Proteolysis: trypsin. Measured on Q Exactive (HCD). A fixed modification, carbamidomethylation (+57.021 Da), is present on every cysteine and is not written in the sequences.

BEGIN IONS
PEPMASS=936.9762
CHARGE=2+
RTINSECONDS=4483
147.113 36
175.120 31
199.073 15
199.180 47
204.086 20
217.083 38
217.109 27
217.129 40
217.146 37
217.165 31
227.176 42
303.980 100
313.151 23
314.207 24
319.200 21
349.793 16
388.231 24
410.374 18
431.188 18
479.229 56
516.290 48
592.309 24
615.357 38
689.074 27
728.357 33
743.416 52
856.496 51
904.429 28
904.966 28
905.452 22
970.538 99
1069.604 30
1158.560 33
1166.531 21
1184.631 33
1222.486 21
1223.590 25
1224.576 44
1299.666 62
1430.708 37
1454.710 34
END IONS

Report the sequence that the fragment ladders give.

Given a precursor m/z of 936.9762 and a charge of 2+, the neutral mass equals 1871.938 Da.

From the C-terminus, the y series, with water plus one proton (19.018) as its origin:
y1 175.120: +156.102 = R
y3 388.231: +213.111 = a gap, perhaps G + R, or N + V
y4 516.290: +128.059 = Q
y5 615.357: +99.067 = V
y6 743.416: +128.059 = Q
y7 856.496: +113.080 = L/I
y8 970.538: +114.042 = N
y9 1069.604: +99.066 = V
y10 1184.631: +115.027 = D
y11 1299.666: +115.035 = D
y12 1430.708: +131.042 = M
Step from the final y ion to the whole peptide (MH+): 442.24 = a gap that this step does not resolve

Take a proton (1.007) as the start and read the b series from the N-terminus:
b2 227.176: +226.169 = maybe L/I + L/I
b3 314.207: +87.031 = S

Joining the ladders at b 314.207 and y 1430.708: 129.04 = E

These singly charged ions give only part of the sequence: [gap 226.169]SEMDDVNLQVQ[gap 213.111]R. I and L are not distinguished.

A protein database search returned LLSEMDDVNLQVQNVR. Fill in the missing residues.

The gap of 226.169 is LL, calculated 226.168.
The gap of 213.111 is NV, calculated 213.111.
The whole peptide comes to 1871.941 Da, against 1871.938 measured.

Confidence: 99%
Peak annotations: y1 (175.120) | SE-H2O internal (199.073) | a2 (199.180) | SE internal (217.083) | b2 (227.176) | b3 (314.207) | y3 (388.231) | y4 (516.290) | y5 (615.357) | y6 (743.416) | y7 (856.496) | y8 (970.538) | y9 (1069.604) | y10 (1184.631) | y11 (1299.666) | y12 (1430.708)
Likely co-fragmented peptide: HTGPGILSM(+15.99)ANAGPNTNGSQFFICTAK/3 at m/z 936.45, with y1 (147.113) | y3 (319.200) | y4 (479.229) | y5 (592.309) | y10 (1158.560) | b13 (1223.590)